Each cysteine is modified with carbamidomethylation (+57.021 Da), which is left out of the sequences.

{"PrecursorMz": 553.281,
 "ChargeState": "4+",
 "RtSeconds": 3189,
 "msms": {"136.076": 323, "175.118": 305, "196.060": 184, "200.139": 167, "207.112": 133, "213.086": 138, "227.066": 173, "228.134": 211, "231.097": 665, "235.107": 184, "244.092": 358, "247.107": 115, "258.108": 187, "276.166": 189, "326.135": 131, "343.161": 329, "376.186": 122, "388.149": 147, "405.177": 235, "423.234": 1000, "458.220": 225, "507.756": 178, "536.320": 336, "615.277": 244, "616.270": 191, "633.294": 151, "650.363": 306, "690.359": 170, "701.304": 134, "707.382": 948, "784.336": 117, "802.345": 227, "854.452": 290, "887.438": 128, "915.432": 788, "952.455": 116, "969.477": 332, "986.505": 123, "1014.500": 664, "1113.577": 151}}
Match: HRYEDTLVVQDFGNIFTR
ID confidence: near certain
Runners-up: none in contention
Chemical formula: C99H148N28O30 | Calculated mass: 2209.0916 Da | Cleavages seen: 13 of 17 | Taxon: Mus musculus | Order not fixed by the main ion series: H1-D5
Annotated peaks:
y3: 423.23
y6: 707.38
b7: 915.43
b8: 1014.50
int QD: 244.09
y4: 536.32
y8: 969.48
int VQD: 343.16
imm. Y: 136.08
y5: 650.36
y1: 175.12
y7: 854.45
b6: 802.35
b7++: 458.22
int VQ: 228.13
y2: 276.17
b8++: 507.76
y6-NH3: 690.36
int VQ-CO: 200.14
b9: 1113.58
b5: 701.30
a7: 887.44
a8: 986.51
b6-H2O: 784.34
y8-NH3: 952.46

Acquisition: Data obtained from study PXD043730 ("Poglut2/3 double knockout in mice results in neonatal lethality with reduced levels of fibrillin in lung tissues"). Sample: Mus musculus. Digestion: trypsin. Acquisition: HCD on Q Exactive.